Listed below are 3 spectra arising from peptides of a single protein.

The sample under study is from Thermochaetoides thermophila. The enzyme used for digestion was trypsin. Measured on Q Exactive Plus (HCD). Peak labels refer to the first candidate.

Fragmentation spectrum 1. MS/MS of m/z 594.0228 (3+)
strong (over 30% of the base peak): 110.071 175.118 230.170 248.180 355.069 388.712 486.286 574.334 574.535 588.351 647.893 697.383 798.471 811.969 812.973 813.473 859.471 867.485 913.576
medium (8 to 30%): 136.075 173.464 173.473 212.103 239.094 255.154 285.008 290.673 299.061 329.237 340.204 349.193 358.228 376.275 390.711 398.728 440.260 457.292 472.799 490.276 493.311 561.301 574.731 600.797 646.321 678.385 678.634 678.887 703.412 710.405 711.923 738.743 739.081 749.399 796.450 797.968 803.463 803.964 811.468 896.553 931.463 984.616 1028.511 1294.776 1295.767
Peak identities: 175.12 (y1 +R) | 913.58 (y7) | 457.29 (y7 2+) | 984.62 (y8 +A) | 1294.78 (y11 +PNV) | 647.89 (y11 2+) | 711.92 (y12 2+ +Q) | 358.23 (b1 +[+229.1629]-Q) | 486.29 (b2 +Q) | 697.38 (b4 +PN) | 796.45 (b5 +V) | 867.49 (b6 +A) | 896.55 (y7-NH3) | 703.41 (y12-NH3 2+) | 588.35 (precursor-NH3 3+) | 212.10 (int PGG) | 230.17 (whole tag)
Candidate: [+229.1629]-QQPNVAPGGGLK[+229.1629]R
Confidence: 0.99

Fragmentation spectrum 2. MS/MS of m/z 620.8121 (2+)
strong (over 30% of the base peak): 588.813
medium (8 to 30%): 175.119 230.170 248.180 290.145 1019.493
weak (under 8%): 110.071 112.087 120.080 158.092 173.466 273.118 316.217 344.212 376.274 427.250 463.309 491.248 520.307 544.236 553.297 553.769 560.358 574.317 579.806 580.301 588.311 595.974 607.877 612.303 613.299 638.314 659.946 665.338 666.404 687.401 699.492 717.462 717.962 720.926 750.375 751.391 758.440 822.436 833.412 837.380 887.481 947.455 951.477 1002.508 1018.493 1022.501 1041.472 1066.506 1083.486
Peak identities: 175.12 (y1 +R) | 290.15 (y2 +D) | 750.38 (y6) | 344.21 (b1 +[+229.1629]-N) | 491.25 (b2 +M[+15.9949]) | 638.31 (b3 +F) | 822.44 (b5 +LA) | 951.48 (b6 +E) | 1066.51 (b7 +D) | 158.09 (y1-NH3) | 273.12 (y2-NH3) | 833.41 (y7-CH4SO) | 427.25 (b2-CH4SO) | 574.32 (b3-CH4SO) | 687.40 (b4-CH4SO) | 758.44 (b5-CH4SO) | 887.48 (b6-CH4SO) | 1002.51 (b7-CH4SO) | 316.22 (a1) | 588.81 (precursor-CH4SO 2+) | 612.30 (precursor-NH3 2+) | 112.09 (immonium R-NH3) | 120.08 (immonium F) | 230.17 (whole tag)
Candidate: [+229.1629]-NM[+15.9949]FLAEDR
Confidence: 0.99

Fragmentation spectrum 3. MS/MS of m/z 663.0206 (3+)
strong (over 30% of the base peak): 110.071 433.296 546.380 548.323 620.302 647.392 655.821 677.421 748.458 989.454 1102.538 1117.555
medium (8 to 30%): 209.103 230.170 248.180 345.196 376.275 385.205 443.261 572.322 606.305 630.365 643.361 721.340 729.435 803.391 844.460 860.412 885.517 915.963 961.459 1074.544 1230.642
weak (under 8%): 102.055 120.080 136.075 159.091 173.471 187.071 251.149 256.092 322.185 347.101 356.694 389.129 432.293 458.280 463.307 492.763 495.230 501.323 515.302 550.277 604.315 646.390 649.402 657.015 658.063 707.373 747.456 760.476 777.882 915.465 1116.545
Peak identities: 376.28 (y1 +K[+229.1629]) | 433.30 (y2 +G) | 546.38 (y3 +L) | 677.42 (y4 +M) | 748.46 (y5 +A) | 885.52 (y6 +H) | 443.26 (y6 2+) | 345.20 (b1 +[+229.1629]-D) | 458.28 (b2 +L) | 515.30 (b3 +G) | 572.32 (b4 +G) | 643.36 (b5 +A) | 803.39 (b6 +C[+57.0215]) | 860.41 (b7 +G) | 989.45 (b8 +E) | 1102.54 (b9 +I) | 620.30 (b10 2+ +H) | 655.82 (b11 2+ +A) | 721.34 (b12 2+ +M) | 777.88 (b13 2+ +L) | 961.46 (a8) | 1074.54 (a9) | 657.02 (precursor-H2O 3+) | 187.07 (int GE) | 209.10 (int HA) | 251.15 (int IH) | 322.19 (int IHA) | 347.10 (int C[+57.0215]GE) | 102.06 (immonium E) | 110.07 (immonium H) | 230.17 (whole tag)
Candidate: [+229.1629]-DLGGAC[+57.0215]GEIHAMLGK[+229.1629]
Confidence: 0.99

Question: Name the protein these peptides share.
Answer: Chitin synthase (CTHT_0051660, G0SDG1, Chaetomium thermophilum).

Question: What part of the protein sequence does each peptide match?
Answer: QQPNVAPGGGLKR (116-128), DLGGACGEIHAMLGK (383-397), NMFLAEDR (479-486).

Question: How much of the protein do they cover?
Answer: 4% of the protein: 36 of 904 residues.